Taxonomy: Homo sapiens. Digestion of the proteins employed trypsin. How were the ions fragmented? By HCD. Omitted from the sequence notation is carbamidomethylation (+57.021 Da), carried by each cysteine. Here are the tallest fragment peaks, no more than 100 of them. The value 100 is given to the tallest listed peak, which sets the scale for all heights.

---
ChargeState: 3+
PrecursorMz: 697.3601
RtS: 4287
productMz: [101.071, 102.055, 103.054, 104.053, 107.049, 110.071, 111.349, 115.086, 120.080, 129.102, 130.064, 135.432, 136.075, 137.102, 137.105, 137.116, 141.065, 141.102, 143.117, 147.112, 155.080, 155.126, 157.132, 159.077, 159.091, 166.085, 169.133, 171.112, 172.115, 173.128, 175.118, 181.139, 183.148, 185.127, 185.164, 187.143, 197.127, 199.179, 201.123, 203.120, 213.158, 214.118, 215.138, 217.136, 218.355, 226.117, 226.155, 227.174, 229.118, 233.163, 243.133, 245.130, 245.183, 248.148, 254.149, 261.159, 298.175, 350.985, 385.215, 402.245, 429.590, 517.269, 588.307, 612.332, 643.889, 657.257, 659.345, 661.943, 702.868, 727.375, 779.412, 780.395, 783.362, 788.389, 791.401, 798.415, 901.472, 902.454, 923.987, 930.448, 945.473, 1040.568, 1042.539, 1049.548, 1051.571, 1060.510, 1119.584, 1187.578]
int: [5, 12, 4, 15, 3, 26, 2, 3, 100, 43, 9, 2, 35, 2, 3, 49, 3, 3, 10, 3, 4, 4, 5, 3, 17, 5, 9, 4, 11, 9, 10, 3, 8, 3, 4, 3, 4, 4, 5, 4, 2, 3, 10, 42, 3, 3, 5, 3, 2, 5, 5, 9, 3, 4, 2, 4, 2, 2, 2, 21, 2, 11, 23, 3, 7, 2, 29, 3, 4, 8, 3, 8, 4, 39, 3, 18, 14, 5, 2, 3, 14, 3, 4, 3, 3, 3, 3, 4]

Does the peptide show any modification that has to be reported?
No modification to report.

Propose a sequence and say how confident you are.
MIPKVEWSAFLEAADNLR (0.99)

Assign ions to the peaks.
y1 (175.118); y3 (402.245); y4 (517.269); y5 (588.307); y6 (659.345); y7 (788.389); y8 (901.472); y10 (1119.584); b2 (245.130); b9 (1042.539); y3-NH3 (385.215); a2 (217.136); internal SA-H2O (141.065); internal SA (159.077); internal VE-CO (201.123); internal LE-CO (215.138); internal PK (226.155); internal VE (229.118); internal FL-CO (233.163); internal LE (243.133); internal FL (261.159); internal PKVEWS (727.375); imm. E (102.055); imm. M (104.053); imm. F (120.080); imm. W (159.091)